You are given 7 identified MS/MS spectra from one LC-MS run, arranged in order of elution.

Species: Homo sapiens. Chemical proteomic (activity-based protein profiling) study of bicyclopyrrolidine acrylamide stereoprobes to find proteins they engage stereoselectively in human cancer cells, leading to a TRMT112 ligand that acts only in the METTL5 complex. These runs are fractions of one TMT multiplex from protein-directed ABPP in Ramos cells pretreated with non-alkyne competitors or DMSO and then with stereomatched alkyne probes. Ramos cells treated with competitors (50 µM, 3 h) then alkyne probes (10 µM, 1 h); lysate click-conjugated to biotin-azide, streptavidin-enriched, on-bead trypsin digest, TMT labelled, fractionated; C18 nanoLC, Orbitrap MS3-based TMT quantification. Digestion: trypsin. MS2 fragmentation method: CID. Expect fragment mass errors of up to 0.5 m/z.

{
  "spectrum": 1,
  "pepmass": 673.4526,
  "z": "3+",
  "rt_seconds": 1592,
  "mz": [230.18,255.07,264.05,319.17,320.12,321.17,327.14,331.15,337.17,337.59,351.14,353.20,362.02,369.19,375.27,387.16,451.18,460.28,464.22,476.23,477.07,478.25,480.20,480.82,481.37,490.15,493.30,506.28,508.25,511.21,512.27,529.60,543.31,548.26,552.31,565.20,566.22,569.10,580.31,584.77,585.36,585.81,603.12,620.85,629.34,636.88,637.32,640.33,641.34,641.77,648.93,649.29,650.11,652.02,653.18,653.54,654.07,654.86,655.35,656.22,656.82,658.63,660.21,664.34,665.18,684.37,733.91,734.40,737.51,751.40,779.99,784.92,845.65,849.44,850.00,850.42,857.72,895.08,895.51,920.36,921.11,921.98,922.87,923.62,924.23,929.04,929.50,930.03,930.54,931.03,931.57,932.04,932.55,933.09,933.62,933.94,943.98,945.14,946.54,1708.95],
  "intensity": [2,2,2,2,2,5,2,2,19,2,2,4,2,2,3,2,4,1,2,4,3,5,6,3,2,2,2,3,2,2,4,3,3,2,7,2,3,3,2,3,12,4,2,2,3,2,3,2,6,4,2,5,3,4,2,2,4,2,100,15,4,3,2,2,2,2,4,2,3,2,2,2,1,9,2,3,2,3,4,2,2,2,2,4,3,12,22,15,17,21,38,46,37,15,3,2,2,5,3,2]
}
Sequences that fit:
- [+304.2071]-K[+304.2071]K[+304.2071]PTVTK[+304.2071] - 90%
Monoisotopic mass: 2017.3406 Da
Precursor mass error: -2.3 ppm
Protein match: Translocating chain-associated membrane protein 1 (TRAM1, Q15629)
Residues: 336-342
Order not shown by the fragments: P3-V5
Fragment ions: 451.18 (y1) | 552.31 (y2) | 849.44 (y5) | 641.34 (y6²⁺) | 737.51 (b1) | 585.36 (b2²⁺) | 733.91 (b5²⁺)

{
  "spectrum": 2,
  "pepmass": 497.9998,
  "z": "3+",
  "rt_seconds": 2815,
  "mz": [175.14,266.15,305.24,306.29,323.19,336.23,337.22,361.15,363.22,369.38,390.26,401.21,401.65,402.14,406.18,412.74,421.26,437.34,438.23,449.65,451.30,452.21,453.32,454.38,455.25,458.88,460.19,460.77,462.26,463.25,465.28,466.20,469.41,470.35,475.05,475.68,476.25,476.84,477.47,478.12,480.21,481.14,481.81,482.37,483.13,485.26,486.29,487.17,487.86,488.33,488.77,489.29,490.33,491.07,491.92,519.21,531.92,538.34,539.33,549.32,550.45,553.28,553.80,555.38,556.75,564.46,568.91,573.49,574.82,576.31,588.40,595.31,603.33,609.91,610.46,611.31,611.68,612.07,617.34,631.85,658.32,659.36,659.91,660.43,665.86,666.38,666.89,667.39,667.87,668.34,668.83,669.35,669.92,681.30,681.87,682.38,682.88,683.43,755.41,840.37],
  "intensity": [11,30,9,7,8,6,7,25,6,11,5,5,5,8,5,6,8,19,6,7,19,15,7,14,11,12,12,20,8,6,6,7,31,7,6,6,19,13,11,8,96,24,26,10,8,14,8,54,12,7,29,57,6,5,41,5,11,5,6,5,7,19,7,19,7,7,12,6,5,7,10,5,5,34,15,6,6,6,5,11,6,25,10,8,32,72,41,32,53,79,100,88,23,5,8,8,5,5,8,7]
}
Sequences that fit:
- [+304.2071]-K[+304.2071]SIPALVR - 90%
Monoisotopic mass: 1490.9794 Da
Precursor mass error: -1.2 ppm
Protein match: Condensin-2 complex subunit D3 (NCAPD3, P42695)
Residues: 940-947
Order not shown by the fragments: P4-A5
Fragment ions: 175.14 (y1) | 555.38 (y5) | 668.34 (y6) | 755.41 (y7) | 469.41 (b3²⁺) | 553.28 (b5²⁺) | 609.91 (b6²⁺) | 659.36 (b7²⁺) | 491.92 (precursor-H2O³⁺)

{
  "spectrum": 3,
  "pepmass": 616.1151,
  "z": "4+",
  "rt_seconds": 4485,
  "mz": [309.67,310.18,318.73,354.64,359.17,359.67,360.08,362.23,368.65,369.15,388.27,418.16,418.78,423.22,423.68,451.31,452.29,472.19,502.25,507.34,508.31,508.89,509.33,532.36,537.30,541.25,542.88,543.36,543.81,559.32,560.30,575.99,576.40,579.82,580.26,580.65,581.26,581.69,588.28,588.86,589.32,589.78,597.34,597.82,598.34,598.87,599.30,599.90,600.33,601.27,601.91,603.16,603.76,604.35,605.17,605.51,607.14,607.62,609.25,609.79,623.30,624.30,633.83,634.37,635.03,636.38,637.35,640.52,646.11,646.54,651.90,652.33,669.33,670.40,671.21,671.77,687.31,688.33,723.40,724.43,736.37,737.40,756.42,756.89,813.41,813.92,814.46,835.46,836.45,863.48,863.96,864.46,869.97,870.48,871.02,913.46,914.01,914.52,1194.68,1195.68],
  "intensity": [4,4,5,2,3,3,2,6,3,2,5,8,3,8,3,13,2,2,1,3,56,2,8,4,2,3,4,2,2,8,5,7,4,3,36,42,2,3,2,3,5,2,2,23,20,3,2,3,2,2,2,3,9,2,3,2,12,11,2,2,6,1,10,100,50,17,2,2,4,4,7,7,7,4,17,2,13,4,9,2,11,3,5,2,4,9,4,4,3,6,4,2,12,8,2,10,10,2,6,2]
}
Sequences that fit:
- [+304.2071]-GC[+57.0215]TIVK[+304.2071]PFNLSQGK[+304.2071] - 99%
Monoisotopic mass: 2460.4344 Da
Precursor mass error: -1.3 ppm
Protein match: Targeting protein for Xklp2 (TPX2, Q9ULW0)
Residues: 300-313
Order not shown by the fragments: C2-T3, P7-F8, N9-L10
Fragment ions: 451.31 (y1) | 508.31 (y2) | 636.38 (y3) | 723.40 (y4) | 1194.68 (y8) | 597.82 (y8²⁺) | 863.48 (y10²⁺) | 362.23 (b1) | 623.30 (b3) | 736.37 (b4) | 835.46 (b5) | 634.37 (b6²⁺) | 756.42 (b8²⁺) | 869.97 (b10²⁺) | 913.46 (b11²⁺) | 813.92 (y9²⁺ or b9²⁺) | 452.29 (y1 M+1) | 624.30 (b3 M+1) | 637.35 (y3 M+1) | 724.43 (y4 M+1) | 737.40 (b4 M+1) | 1195.68 (y8 M+1)

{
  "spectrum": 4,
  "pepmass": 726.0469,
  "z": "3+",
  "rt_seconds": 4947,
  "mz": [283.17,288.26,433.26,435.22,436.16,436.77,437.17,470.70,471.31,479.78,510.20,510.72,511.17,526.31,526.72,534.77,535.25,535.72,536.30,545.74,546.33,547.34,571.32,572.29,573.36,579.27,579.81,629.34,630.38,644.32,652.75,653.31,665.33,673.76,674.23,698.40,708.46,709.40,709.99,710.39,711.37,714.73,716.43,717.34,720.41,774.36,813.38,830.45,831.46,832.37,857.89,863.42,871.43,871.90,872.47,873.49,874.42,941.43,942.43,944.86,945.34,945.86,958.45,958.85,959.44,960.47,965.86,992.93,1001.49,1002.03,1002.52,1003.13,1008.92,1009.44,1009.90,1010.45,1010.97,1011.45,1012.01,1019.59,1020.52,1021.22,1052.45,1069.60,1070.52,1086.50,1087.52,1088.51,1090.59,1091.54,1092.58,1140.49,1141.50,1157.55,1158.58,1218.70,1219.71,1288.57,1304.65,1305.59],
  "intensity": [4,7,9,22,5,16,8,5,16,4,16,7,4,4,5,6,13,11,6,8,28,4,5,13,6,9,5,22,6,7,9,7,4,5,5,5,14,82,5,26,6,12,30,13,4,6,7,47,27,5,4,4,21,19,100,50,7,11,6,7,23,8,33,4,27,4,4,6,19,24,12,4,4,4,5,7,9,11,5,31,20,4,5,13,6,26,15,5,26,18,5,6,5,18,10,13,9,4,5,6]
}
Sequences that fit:
- [+304.2071]-QLYYFAQQNSGHFLR - 99%
Monoisotopic mass: 2175.1186 Da
Precursor mass error: +0.1 ppm
Protein match: Interferon regulatory factor 4 (IRF4, Q15306)
Residues: 412-426
Order not shown by the fragments: L14-R15
Fragment ions: 288.26 (y2) | 435.22 (y3) | 572.29 (y4) | 629.34 (y5) | 716.43 (y6) | 830.45 (y7) | 958.45 (y8) | 479.78 (y8²⁺) | 1086.50 (y9) | 1157.55 (y10) | 579.27 (y10²⁺) | 1304.65 (y11) | 652.75 (y11²⁺) | 433.26 (b1) | 546.33 (b2) | 709.40 (b3) | 436.77 (b4²⁺) | 1019.59 (b5) | 1090.59 (b6) | 1218.70 (b7) | 774.36 (b10²⁺) | 871.43 (b12²⁺) | 945.34 (b13²⁺) | 698.40 (y6-H2O) | 941.43 (y8-NH3) | 872.47 (b4 or y14²⁺) | 1001.49 (b14²⁺ or b5-H2O) | 436.16 (y3 M+1) | 547.34 (b2 M+1) | 573.36 (y4 M+1) | 630.38 (y5 M+1) | 717.34 (y6 M+1) | 831.46 (y7 M+1) | 942.43 (y8-NH3 M+1) | 1020.52 (b5 M+1) | 1087.52 (y9 M+1) | 1091.54 (b6 M+1) | 1158.58 (y10 M+1) | 1219.71 (b7 M+1)

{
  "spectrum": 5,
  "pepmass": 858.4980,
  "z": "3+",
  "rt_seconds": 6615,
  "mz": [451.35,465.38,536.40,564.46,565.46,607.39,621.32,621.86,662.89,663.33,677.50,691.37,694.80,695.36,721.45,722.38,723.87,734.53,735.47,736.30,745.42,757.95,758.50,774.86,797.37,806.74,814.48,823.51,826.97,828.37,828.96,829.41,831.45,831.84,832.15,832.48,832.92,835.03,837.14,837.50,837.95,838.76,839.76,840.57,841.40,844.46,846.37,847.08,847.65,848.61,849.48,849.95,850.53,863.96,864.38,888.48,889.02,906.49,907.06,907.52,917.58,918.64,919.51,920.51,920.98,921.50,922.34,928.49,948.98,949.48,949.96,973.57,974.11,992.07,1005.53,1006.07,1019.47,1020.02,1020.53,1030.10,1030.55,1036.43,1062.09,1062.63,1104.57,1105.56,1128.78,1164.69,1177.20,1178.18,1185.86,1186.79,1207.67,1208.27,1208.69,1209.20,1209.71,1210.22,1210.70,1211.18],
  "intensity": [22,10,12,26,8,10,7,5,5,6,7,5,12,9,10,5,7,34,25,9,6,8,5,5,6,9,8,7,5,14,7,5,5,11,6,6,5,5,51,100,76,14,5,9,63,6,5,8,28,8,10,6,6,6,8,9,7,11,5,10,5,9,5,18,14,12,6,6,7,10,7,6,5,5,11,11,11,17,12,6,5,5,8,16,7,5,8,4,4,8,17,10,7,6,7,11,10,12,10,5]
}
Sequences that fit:
- [+304.2071]-ALSC[+57.0215]LGPTHM[+15.9949]GPLALGILK[+304.2071] - 99%
Monoisotopic mass: 2572.4730 Da
Precursor mass error: -0.3 ppm
Protein match: Integrator complex assembly factor BRAT1 (BRAT1, Q6PJG6)
Residues: 286-304
Order not shown by the fragments: A1-L5, P7-T8, H9-M10, P12-L13
Fragment ions: 451.35 (y1) | 564.46 (y2) | 677.50 (y3) | 734.53 (y4) | 847.65 (y5) | 918.64 (y6) | 1128.78 (y8) | 1185.86 (y9) | 849.48 (b5) | 906.49 (b6) | 1104.57 (b8) | 694.80 (b10²⁺) | 863.96 (b14²⁺) | 920.51 (b15²⁺) | 1005.53 (b17²⁺) | 1062.09 (b18²⁺) | 565.46 (y2 M+1) | 848.61 (y5 M+1) | 1105.56 (b8 M+1) | 1186.79 (y9 M+1)

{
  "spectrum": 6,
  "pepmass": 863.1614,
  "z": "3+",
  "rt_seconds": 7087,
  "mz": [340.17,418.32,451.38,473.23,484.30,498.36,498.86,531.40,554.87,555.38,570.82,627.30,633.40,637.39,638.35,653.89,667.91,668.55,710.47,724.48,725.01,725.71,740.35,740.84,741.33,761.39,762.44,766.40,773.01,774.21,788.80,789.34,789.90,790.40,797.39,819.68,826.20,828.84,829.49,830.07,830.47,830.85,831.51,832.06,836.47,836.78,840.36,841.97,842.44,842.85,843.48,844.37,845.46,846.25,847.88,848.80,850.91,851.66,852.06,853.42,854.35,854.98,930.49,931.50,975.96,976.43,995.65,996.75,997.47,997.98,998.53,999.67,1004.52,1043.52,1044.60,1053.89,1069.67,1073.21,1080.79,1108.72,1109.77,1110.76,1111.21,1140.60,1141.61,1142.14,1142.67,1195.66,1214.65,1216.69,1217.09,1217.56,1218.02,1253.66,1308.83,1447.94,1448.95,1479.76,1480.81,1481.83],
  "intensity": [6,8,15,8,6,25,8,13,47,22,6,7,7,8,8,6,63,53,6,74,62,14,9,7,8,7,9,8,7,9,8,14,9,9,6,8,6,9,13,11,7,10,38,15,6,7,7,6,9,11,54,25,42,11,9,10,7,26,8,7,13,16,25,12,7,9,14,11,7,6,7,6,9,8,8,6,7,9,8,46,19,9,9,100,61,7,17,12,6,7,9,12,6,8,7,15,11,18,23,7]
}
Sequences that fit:
- [+304.2071]-RPAGPLVLPELPLSPLC[+57.0215]PSNR - 99%
Monoisotopic mass: 2586.4641 Da
Precursor mass error: -0.6 ppm
Protein match: Kinesin-like protein KIF18B (KIF18B, Q86Y91)
Residues: 809-829
Order not shown by the fragments: R1-V7, P9-E10, P15-L16, P18-R21
Fragment ions: 473.23 (y4) | 633.40 (y5) | 843.48 (y7) | 930.49 (y8) | 1043.52 (y9) | 1140.60 (y10) | 570.82 (y10²⁺) | 1253.66 (y11) | 627.30 (y11²⁺) | 1479.76 (y13) | 740.35 (y13²⁺) | 995.65 (b7) | 498.36 (b7²⁺) | 1108.72 (b8) | 554.87 (b8²⁺) | 667.91 (b10²⁺) | 1447.94 (b11) | 724.48 (b11²⁺) | 773.01 (b12²⁺) | 829.49 (b13²⁺) | 766.40 (b5-NH3) | 1080.79 (a8) | 844.37 (y7 M+1) | 931.50 (y8 M+1) | 996.75 (b7 M+1) | 1109.77 (b8 M+1) | 1141.61 (y10 M+1) | 1448.95 (b11 M+1)

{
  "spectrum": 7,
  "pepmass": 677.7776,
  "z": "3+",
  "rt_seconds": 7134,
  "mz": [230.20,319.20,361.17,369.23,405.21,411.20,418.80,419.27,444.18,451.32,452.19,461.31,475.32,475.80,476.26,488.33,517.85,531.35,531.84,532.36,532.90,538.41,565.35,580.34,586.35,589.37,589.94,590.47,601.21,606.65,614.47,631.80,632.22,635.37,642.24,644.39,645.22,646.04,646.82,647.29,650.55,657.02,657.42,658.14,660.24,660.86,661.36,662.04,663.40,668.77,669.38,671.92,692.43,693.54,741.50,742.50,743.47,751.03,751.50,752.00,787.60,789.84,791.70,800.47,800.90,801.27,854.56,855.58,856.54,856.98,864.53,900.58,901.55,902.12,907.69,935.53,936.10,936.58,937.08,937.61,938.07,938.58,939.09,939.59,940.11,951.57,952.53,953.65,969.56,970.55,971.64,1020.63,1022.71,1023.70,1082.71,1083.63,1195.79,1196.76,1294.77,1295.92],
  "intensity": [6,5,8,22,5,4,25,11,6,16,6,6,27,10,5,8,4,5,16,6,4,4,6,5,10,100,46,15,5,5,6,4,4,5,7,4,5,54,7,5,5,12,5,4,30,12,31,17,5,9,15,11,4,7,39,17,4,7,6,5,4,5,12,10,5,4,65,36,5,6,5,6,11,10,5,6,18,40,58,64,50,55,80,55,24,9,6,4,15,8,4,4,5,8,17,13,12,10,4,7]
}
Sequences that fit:
- [+304.2071]-K[+304.2071]VILDLPLVIGSR - 99%
Monoisotopic mass: 2030.3113 Da
Precursor mass error: -0.2 ppm
Protein match: Thioredoxin-interacting protein (TXNIP, Q9H3M7)
Residues: 287-299
Order not shown by the fragments: G11-R13
Fragment ions: 319.20 (y3) | 531.35 (y5) | 644.39 (y6) | 741.50 (y7) | 854.56 (y8) | 969.56 (y9) | 1082.71 (y10) | 1195.79 (y11) | 1294.77 (y12) | 369.23 (b1²⁺) | 475.32 (b3²⁺) | 531.84 (b4²⁺) | 646.04 (b6²⁺) | 751.03 (b8²⁺) | 800.47 (b9²⁺) | 951.57 (y9-H2O) | 791.70 (b9-H2O²⁺) | 418.80 (b2²⁺ or y8-H2O²⁺) | 589.37 (b5²⁺ or y11-H2O²⁺) | 671.92 (precursor-H2O³⁺) | 742.50 (y7 M+1) | 855.58 (y8 M+1) | 952.53 (y9-H2O M+1) | 970.55 (y9 M+1) | 1083.63 (y10 M+1) | 1196.76 (y11 M+1)